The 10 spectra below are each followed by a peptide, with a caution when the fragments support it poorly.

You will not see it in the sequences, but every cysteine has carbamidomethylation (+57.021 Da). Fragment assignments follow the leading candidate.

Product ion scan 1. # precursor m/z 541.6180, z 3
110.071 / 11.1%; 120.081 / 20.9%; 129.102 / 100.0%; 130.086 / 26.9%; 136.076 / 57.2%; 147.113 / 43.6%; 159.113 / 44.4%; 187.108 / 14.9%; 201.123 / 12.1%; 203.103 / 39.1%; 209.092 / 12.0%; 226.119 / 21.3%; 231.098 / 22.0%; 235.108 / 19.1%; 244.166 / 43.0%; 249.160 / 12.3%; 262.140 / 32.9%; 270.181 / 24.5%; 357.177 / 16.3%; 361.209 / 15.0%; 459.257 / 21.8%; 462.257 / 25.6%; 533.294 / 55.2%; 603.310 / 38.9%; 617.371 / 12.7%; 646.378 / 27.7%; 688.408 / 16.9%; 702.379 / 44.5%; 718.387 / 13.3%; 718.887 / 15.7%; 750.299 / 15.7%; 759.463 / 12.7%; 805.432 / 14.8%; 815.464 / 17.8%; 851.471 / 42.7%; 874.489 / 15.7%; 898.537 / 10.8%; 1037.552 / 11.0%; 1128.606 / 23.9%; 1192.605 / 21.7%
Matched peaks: 147.113 is y1; 262.140 is y2; 361.209 is y3; 462.257 is y4; 533.294 is y5; 646.378 is y6; 759.463 is y7; 874.489 is y8; 1037.552 is y9; 129.102 is y1-H2O; 130.086 is y1-NH3; 136.076 is immonium Y
Sequence: (+42.01)-NKDGKYDLIATVDK as its M+1 isotope
Reliability: 80%
Other candidates: (+42.01)-N(+0.98)KDGKYDLIATVDK, probability 5%

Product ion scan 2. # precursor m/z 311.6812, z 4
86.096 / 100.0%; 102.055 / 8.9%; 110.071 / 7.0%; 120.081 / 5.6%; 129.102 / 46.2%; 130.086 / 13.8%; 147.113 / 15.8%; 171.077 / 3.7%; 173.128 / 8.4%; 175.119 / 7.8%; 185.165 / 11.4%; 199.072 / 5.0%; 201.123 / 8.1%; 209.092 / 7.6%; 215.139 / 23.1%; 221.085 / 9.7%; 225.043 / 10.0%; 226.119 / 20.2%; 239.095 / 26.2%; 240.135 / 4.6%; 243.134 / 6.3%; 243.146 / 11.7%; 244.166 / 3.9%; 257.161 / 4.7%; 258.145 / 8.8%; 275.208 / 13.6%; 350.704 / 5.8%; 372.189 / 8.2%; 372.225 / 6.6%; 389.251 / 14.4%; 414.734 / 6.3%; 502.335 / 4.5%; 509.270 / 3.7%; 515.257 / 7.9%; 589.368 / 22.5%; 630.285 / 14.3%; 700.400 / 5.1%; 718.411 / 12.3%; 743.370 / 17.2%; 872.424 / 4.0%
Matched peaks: 147.113 is y1; 275.208 is y2; 389.251 is y3; 502.335 is y4; 129.102 is y1-H2O; 130.086 is y1-NH3; 372.225 is y3-NH3; 226.119 is b2-H2O; 86.096 is immonium L/I
Sequence: KN(+0.98)GVN(+0.98)ININKK
Reliability: 55%
Other candidates: KNGVN(+0.98)IN(+0.98)INKK, probability 35%; KN(+0.98)GVNIN(+0.98)INKK, probability 10%

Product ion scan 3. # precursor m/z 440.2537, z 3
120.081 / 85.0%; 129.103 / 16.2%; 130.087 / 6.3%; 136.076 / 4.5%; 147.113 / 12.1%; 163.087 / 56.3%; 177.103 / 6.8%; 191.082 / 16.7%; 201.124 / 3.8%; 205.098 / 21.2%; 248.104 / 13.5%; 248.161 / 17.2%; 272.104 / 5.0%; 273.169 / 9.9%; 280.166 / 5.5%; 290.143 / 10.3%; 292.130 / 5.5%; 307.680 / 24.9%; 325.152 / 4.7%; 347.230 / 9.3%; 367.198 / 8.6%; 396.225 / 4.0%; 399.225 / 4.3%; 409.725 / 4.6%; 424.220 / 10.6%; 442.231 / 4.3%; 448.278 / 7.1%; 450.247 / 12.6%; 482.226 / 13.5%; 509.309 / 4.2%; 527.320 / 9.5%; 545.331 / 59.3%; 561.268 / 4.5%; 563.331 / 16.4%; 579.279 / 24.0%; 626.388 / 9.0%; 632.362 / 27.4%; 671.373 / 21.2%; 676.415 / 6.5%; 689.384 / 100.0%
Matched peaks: nothing assigned
Sequence: not identified

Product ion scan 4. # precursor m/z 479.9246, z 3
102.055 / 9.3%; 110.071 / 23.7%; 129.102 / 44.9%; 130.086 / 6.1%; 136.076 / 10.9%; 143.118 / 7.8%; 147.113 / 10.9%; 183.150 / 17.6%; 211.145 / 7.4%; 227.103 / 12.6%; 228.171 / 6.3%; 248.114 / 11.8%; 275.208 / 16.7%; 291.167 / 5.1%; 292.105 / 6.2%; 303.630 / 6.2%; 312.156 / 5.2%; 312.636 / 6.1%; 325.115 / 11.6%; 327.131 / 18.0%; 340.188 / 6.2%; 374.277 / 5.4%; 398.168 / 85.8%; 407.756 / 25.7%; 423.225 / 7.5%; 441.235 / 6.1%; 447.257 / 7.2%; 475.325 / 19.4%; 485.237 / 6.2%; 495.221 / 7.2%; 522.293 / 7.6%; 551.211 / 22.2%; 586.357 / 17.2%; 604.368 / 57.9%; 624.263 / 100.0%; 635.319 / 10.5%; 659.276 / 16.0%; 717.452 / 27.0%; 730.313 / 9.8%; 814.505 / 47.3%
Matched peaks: nothing assigned
Sequence: unknown

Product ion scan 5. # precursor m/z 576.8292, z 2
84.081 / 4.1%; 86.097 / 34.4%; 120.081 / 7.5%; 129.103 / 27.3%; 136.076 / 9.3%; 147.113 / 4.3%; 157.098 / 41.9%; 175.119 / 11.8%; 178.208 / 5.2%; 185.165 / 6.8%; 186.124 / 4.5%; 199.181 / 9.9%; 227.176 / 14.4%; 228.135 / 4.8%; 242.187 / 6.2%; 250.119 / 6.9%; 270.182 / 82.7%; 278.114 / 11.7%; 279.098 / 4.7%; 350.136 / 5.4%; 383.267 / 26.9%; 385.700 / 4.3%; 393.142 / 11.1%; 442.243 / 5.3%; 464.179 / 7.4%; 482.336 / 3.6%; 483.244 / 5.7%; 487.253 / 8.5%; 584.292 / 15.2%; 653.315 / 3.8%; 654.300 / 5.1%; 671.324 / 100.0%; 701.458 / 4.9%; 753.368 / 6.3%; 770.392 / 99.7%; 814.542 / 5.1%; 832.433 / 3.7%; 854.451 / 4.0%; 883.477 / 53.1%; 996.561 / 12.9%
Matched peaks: 175.119 is y1; 483.244 is y4; 584.292 is y5; 671.324 is y6; 770.392 is y7; 385.700 is y7²⁺; 883.477 is y8; 442.243 is y8²⁺; 996.561 is y9; 653.315 is y6-H2O; 654.300 is y6-NH3; 753.368 is y7-NH3; 199.181 is int. LL-CO; 227.176 is int. LL; 86.097 is immonium L/I
Sequence: (+42.01)-LLLVSTNGHR as its M+1 isotope
Reliability: 90%
Other candidates: none

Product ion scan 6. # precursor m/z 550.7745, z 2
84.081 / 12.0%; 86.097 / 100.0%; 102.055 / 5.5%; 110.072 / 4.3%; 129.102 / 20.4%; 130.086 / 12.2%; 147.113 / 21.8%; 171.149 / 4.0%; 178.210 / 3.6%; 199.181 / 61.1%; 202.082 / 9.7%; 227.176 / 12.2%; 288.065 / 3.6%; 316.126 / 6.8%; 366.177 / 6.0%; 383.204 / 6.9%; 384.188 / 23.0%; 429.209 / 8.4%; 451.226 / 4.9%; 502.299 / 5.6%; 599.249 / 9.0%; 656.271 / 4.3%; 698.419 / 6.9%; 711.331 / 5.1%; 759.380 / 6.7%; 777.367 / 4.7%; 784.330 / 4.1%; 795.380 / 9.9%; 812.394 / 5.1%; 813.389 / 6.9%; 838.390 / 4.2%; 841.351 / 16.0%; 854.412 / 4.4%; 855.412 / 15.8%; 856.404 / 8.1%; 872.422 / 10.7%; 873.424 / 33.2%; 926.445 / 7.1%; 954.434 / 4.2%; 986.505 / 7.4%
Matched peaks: 147.113 is y1; 656.271 is b5; 784.330 is b6; 841.351 is b7; 954.434 is b8; 129.102 is y1-H2O; 130.086 is y1-NH3; 926.445 is a8; 84.081 is immonium K-NH3; 86.097 is immonium L/I
Sequence: T(+79.97)LTM(+15.99)IQGLK
Reliability: 60%
Other candidates: TLT(+79.97)M(+15.99)IQGLK, probability 40%

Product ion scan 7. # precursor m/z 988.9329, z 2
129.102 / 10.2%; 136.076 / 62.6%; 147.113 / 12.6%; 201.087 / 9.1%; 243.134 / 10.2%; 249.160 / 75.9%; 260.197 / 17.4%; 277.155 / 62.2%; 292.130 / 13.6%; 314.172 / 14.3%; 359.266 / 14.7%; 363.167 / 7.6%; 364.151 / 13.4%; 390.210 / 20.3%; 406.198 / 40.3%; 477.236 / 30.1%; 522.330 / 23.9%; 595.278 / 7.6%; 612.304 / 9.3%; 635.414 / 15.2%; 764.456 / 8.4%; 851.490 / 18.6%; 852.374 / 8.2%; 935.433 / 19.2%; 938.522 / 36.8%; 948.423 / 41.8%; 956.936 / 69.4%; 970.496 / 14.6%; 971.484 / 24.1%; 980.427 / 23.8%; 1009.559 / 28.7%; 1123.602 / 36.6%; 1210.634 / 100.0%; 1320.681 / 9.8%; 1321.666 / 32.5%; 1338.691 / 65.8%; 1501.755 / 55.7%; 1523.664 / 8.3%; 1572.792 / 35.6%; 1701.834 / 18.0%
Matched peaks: nothing assigned
Sequence: unknown

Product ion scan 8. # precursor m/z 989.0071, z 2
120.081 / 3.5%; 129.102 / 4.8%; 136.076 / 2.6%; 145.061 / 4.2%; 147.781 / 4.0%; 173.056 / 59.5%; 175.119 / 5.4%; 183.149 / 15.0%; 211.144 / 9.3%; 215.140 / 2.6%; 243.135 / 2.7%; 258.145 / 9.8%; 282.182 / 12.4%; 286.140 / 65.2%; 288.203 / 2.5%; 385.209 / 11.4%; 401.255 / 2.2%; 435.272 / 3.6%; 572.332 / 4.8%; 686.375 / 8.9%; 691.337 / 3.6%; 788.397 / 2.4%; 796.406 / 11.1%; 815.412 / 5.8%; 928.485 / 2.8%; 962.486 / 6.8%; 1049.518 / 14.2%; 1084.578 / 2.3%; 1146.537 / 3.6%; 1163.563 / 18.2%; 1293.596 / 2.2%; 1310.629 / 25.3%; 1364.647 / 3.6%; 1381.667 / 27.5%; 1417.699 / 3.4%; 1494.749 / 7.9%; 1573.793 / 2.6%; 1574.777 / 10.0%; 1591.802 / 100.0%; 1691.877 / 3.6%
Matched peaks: 175.119 is y1; 288.203 is y2; 435.272 is y3; 572.332 is y4; 686.375 is y5; 815.412 is y6; 962.486 is y7; 1049.518 is y8; 1163.563 is y9; 1310.629 is y10; 1381.667 is y11; 691.337 is y11²⁺; 1494.749 is y12; 1591.802 is y13; 796.406 is y13²⁺; 1146.537 is y9-NH3; 1293.596 is y10-NH3; 1364.647 is y11-NH3; 1573.793 is y13-H2O; 1574.777 is y13-NH3; 183.149 is int. PI-CO; 211.144 is int. PI; 282.182 is int. PIA; 120.081 is immonium F
Sequence: (+42.01)-EIVPIAFNSFENHFLR as its M+2 isotope
Reliability: 99%
Other candidates: none

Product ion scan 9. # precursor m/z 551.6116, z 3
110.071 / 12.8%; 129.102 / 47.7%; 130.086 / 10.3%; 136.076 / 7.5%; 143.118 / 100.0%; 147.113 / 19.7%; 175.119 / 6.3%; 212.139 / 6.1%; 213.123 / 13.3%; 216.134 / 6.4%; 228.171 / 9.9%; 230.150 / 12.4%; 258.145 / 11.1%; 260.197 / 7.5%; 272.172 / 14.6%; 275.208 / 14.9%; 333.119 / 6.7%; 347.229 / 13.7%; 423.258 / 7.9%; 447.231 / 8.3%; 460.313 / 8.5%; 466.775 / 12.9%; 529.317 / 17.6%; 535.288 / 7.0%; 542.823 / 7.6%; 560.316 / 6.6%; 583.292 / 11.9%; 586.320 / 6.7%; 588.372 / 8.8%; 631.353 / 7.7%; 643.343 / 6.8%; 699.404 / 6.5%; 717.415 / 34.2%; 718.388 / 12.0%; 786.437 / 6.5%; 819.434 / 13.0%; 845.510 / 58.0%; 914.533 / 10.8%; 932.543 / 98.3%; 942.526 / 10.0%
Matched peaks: nothing assigned
Sequence: no peptide assigned

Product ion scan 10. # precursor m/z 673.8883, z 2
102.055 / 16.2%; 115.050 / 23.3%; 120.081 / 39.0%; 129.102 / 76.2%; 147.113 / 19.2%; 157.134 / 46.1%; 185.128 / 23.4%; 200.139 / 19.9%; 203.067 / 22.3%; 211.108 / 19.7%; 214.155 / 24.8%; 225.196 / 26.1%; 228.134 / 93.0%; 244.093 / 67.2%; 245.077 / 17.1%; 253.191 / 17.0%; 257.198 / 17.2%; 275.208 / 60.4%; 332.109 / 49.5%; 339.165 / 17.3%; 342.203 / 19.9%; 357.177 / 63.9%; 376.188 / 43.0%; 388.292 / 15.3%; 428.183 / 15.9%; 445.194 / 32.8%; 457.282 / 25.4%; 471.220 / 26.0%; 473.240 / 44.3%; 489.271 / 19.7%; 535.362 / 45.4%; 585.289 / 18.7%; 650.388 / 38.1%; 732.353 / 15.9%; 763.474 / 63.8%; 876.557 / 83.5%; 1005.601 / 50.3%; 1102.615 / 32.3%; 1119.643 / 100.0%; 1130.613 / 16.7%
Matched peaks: 147.113 is y1; 275.208 is y2; 388.292 is y3; 535.362 is y4; 650.388 is y5; 763.474 is y6; 876.557 is y7; 1005.601 is y8; 1119.643 is y9; 129.102 is y1-H2O; 257.198 is y2-H2O; 1102.615 is y9-NH3; 339.165 is int. INE-H2O; 342.203 is int. LLD; 357.177 is int. INE; 376.188 is int. LDF; 489.271 is int. LLDF; 102.055 is immonium E; 120.081 is immonium F
Sequence: (+42.01)-AINELLDFLKK as its M+1 isotope
Reliability: 85%
Other candidates: none

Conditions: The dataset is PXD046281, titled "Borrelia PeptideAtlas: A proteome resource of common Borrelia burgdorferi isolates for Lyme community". Sampled organism(s): Borreliella burgdorferi.